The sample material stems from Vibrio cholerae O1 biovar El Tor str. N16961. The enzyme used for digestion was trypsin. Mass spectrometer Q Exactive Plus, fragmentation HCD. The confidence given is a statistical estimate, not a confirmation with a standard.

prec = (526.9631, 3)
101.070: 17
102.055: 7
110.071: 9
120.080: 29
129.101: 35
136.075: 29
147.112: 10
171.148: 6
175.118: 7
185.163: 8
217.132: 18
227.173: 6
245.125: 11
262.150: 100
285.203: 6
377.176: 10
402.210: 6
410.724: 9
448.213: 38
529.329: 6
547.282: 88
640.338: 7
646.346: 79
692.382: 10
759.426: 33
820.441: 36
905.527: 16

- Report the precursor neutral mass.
  Subtract 1.00728 from the m/z and multiply the result by 3: 1577.867 Da.

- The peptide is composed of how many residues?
  Its length is 13 residues.

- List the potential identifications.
  #1 KRPFYQIVVADSR: 0.99

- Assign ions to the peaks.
  101.07 [imm Q], 120.08 [imm F], 136.08 [imm Y], 175.12 [y1], 245.13 [y2-NH3], 262.15 [y2], 285.20 [b2], 377.18 [y3], 402.21 [b6-NH3²⁺], 410.72 [b6²⁺], 448.21 [y4], 529.33 [b4], 547.28 [y5], 646.35 [y6], 692.38 [b5], 759.43 [y7], 820.44 [b6]

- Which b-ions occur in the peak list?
  b2, b4, b5 and b6.

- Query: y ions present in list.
  y1, y2, y3, y4, y5, y6 and y7.